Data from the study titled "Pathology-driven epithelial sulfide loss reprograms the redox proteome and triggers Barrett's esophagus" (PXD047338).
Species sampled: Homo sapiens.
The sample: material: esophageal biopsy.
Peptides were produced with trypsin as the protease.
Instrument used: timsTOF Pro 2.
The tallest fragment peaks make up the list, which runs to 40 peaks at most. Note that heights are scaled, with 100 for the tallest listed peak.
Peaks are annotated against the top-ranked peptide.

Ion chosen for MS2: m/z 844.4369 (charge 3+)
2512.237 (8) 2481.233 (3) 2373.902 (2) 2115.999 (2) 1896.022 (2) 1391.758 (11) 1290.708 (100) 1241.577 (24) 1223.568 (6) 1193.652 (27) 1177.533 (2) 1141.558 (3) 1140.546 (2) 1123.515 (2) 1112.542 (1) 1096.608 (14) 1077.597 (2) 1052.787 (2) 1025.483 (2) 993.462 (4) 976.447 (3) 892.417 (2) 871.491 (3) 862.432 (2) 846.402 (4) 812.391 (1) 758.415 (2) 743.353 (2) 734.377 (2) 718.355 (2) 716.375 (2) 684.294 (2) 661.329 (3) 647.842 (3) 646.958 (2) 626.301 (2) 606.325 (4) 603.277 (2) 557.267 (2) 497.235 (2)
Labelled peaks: y6 at 758.415; y7 +L at 871.491; y9 +PQ at 1096.608; y10 +P at 1193.652; y11 +P at 1290.708; y12 +T at 1391.758; y16 at 1896.022; b7 at 892.417; b8 +T at 993.462; b8++ at 497.235; b9 +F at 1140.546; b10 +T at 1241.577; b12++ +PP at 718.355; b8-NH3 at 976.447; b9-NH3 at 1123.515; b10-H2O at 1223.568; a9 at 1112.542; b9 isotope at 1141.558
Assignment: [Acetyl]-SSYQQKQTFTPPPQLQQQQVK [90%]
Mods: acetylation on the N-terminus | Elemental formula: C112H175N31O36 | Error: +2.9 ppm | Matched intensity: 80% | Cleavages seen: 9 of 20 | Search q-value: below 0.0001 | Taxon: Homo sapiens | Measured neutral mass: 2530.289 Da